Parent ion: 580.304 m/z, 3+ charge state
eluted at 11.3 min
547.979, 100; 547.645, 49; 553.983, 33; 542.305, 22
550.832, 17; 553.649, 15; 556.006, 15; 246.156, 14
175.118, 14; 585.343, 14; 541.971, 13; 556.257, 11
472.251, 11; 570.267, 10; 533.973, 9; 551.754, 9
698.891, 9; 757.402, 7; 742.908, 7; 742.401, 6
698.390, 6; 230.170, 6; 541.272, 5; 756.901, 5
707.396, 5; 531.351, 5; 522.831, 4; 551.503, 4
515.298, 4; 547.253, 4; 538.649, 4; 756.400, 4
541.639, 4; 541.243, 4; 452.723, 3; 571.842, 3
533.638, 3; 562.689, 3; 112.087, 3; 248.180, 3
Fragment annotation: 175.12 y1 +R, 246.16 y2 +A, 472.25 y4 +PE, 550.83 b6²⁺, 541.27 y5-H3PO4, 585.34 b7-H3PO4²⁺, 698.39 b9-H3PO4²⁺, 547.65 parent-H3PO4³⁺, 112.09 imm(R-NH3), 230.17 whole tag, 698.89 b9-H3PO4²⁺+i
Peptide call: [TMT6plex]-RQGK[TMT6plex]GDS[Phospho]PEAR
Conf.: 90%
PTMs: a TMT 6/10/11-plex tag on the N-terminus, a TMT 6/10/11-plex tag on K4 and phosphorylation on S7
Formula: C63[13C]8H122N21[15N]2O25P
Calculated monoisotopic mass: 1737.8929 Da
Share of listed intensity explained: 32%
Backbone bonds with an ion: 4 of 10
Observed mass: 1737.890 Da

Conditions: Material from Mus musculus was analysed. Sample details: strain: C57BL/6J; material: quadriceps muscle; extract: TiO2 phosphopeptide enrichment (acetyl-lysine flow-through); sex: female; mixed groups: young, aged, aged + Corylin, pooled reference. For digestion, trypsin was used. The experiment used Orbitrap Fusion Lumos as its mass spectrometer.